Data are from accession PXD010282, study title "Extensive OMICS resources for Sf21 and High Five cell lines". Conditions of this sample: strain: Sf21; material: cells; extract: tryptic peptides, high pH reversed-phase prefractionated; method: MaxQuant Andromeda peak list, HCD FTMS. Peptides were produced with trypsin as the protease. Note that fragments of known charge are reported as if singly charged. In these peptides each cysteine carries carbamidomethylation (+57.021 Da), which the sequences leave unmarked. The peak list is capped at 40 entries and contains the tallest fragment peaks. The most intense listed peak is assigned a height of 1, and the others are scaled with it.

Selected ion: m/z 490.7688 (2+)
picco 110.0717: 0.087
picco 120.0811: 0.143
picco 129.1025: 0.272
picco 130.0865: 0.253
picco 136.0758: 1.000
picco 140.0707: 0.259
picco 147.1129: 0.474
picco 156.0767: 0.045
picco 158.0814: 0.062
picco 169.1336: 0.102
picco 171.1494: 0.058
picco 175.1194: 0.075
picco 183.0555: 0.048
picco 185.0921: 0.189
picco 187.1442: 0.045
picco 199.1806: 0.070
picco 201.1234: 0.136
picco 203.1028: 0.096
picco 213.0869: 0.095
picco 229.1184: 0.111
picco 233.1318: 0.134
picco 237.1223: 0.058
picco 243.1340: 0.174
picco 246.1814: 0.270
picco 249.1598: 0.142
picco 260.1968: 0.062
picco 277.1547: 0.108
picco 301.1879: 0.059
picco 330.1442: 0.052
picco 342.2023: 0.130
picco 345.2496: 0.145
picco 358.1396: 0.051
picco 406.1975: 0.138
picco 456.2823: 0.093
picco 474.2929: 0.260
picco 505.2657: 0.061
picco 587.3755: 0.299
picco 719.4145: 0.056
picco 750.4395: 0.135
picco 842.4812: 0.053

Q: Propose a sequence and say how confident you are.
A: ETYLEVVK
Assignment confidence: 99%

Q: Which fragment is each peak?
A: y(1)-H2O (129.1025); y(1)-NH3 (130.0865); imm. Y (136.0758); y(1) (147.1129); int EV-CO (201.1234); a(2) (203.1028); b(2)-H2O (213.0869); int EV (229.1184); int LE (243.1340); y(2) (246.1814); int YL-CO (249.1598); int YL (277.1547); int LEV (342.2023); y(3) (345.2496); int YLE (406.1975); y(4)-H2O (456.2823); y(4) (474.2929); int YLEV (505.2657); y(5) (587.3755); y(6) (750.4395)

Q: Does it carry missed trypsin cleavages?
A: None.

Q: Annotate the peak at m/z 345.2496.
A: m/z 345.2496, ion y(3), the last 3 residues (VVK), charge 1+.

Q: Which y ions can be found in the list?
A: y1, y2, y3, y4, y5 and y6.